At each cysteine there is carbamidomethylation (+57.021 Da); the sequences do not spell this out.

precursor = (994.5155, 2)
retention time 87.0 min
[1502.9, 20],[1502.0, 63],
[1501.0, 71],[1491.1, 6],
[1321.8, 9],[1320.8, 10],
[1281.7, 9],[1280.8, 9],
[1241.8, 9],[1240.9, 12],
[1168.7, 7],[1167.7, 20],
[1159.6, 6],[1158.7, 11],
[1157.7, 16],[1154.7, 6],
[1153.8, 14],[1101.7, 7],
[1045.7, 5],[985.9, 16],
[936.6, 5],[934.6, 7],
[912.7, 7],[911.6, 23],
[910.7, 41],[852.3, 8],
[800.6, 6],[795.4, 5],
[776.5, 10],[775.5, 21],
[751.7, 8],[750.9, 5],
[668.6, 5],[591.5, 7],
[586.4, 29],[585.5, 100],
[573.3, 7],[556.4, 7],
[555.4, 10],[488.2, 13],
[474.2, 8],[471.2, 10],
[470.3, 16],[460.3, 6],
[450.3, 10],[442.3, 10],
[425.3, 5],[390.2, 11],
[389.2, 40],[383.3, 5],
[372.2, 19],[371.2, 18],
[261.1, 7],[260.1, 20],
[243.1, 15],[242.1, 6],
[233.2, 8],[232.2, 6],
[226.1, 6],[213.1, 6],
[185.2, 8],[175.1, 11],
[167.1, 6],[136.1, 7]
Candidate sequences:
- QMEVPYSGSVPLDPSLLR (0.99)
Formula: C88H142N22O28S; Calculated mass: 1987.0085 Da; Precursor mass error: +4.0 ppm; Share of listed intensity explained: 64%; Protein's organism: Toxoplasma gondii; Precursor neutral mass: 1987.016 Da; Order not shown by the fragments: Q1-M2, P5-Y6, G8-V10, P11-L17
Assignments: 175.1 y1 | 910.7 y8 | 1153.8 y11 | 1240.9 y12 | 1501.0 y14 | 800.6 y15^2 | 260.1 b2 | 389.2 b3 | 488.2 b4 | 383.3 y3-18 | 795.4 y7-18 | 242.1 b2-18 | 243.1 b2-17 | 371.2 b3-18 | 372.2 b3-17 | 470.3 b4-18 | 1157.7 b11-18 | 232.2 a2 | 460.3 a4 | 585.5 y5 or b5 | 985.9 prec-18^2 | 136.1 Y immonium | 390.2 b3 isotope | 911.6 y8 isotope | 1154.7 y11 isotope | 1158.7 b11-18 isotope | 1241.8 y12 isotope | 1502.0 y14 isotope

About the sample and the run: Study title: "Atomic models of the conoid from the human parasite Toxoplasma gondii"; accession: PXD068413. Taxon: Toxoplasma gondii. Digestion protease: trypsin. Spectrometer: Orbitrap Eclipse. Fragment tolerance: 0.5 m/z.